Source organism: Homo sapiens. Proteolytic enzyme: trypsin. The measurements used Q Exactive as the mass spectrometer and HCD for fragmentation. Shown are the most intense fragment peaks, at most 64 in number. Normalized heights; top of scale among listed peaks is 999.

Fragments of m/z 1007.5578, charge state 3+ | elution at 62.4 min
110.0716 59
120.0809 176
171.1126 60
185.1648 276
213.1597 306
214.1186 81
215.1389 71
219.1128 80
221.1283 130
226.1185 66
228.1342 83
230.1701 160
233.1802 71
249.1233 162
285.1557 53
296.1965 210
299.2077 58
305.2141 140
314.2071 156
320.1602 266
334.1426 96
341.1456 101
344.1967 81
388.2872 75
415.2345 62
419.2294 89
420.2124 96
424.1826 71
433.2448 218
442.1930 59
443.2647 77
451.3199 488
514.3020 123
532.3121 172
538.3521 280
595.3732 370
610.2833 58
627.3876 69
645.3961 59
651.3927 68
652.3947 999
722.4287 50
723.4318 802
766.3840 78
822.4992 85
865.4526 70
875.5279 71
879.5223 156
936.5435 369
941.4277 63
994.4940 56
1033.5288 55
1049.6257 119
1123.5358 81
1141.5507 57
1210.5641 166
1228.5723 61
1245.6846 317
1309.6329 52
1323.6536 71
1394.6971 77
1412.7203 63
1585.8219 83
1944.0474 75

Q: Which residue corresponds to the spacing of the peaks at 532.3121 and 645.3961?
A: Taking the difference yields 113.0840, in agreement with leucine or isoleucine (L/I), residue mass 113.0841.

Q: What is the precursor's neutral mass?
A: Computed: 3019.652 Da. Method: (m/z − 1.00728) × 3.

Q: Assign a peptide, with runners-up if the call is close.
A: VLTFALSEEVRPQDTVSVIGGVAGGSK[TMTpro], 99%

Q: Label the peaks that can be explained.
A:
ion	m/z
F immonium	120.0809
int IG	171.1126
a2+	185.1648
b2+	213.1597
int GGV	214.1186
int LT	215.1389
int FA	219.1128
int TF-CO	221.1283
int PQ	226.1185
int IGG	228.1342
int TF	249.1233
int GGVA	285.1557
b3-H2O+	296.1965
cleaved tag	305.2141
b3+	314.2071
int TFA	320.1602
int PQD	341.1456
int FALS	419.2294
int LTFA	433.2448
int PQDT	442.1930
b4-H2O+	443.2647
y1+	451.3199
b5-H2O+	514.3020
b5+	532.3121
y2+	538.3521
y3+	595.3732
b6-H2O+	627.3876
b6+	645.3961
y4+	652.3947
y5+	723.4318
y6+	822.4992
y7+	879.5223
y8+	936.5435
y9+	1049.6257
b11+	1245.6846
b14+	1585.8219

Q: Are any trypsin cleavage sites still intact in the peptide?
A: No.

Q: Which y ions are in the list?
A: y1, y2, y3, y4, y5, y6, y7, y8 and y9.

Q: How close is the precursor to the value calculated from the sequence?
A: Expected m/z 1007.5578; deviation 0.0 ppm.